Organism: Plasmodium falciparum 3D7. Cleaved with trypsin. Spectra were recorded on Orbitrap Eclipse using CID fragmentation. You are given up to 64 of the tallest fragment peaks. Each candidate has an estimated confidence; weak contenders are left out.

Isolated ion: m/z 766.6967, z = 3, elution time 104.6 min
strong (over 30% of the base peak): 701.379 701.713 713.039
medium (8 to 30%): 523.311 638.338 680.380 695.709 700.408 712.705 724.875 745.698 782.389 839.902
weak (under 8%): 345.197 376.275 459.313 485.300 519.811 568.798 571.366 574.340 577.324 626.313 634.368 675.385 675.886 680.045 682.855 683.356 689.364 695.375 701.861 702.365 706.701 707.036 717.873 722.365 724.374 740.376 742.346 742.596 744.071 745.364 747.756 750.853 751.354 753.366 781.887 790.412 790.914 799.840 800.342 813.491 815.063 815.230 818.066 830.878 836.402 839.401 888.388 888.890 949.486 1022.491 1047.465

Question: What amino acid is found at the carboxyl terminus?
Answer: Lysine [K].

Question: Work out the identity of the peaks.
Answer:
345.197 → b1
376.275 → y1
459.313 → y2-CH4SO
485.300 → b6++
519.811 → b7-H3PO4++
523.311 → y2
568.798 → b7++
571.366 → b3
574.340 → y3-CH4SO
577.324 → b8-H3PO4++
626.313 → b8++
638.338 → y3
682.855 → b9++
683.356 → b9++ isotope
689.364 → y4-CH4SO
700.408 → b4
724.374 → b10-H3PO4++
724.875 → b10-H3PO4++ isotope
745.364 → precursor-CH4SO+++
745.698 → precursor-CH4SO+++ isotope
750.853 → y10-H3PO4++
751.354 → y10-H3PO4++ isotope
753.366 → y4
781.887 → b11-H3PO4++
782.389 → b11-H3PO4++ isotope
799.840 → y10++
800.342 → y10++ isotope
813.491 → b5
830.878 → b11++
836.402 → y5-H3PO4
839.401 → b12-H3PO4++
839.902 → b12-H3PO4++ isotope
888.388 → b12++
888.890 → b12++ isotope
949.486 → y6-H3PO4
1047.465 → y6

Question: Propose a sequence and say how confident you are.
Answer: (+229.16)-DIIEIRS(+79.97)DLT(+79.97)DDM(+15.99)K(+229.16)
Estimated probability: 99%

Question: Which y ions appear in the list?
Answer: y1, y2, y3, y4, y6 and y10.

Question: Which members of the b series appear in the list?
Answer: b1, b3, b4, b5, b6, b7, b8, b9, b11 and b12.

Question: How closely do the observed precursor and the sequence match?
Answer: m/z calculated: 766.6962. Resulting error: +0.6 ppm.

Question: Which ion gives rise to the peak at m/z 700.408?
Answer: Ion: b4. m/z: 700.408. Corresponds to the first 4 residues (DIIE), charge 1+.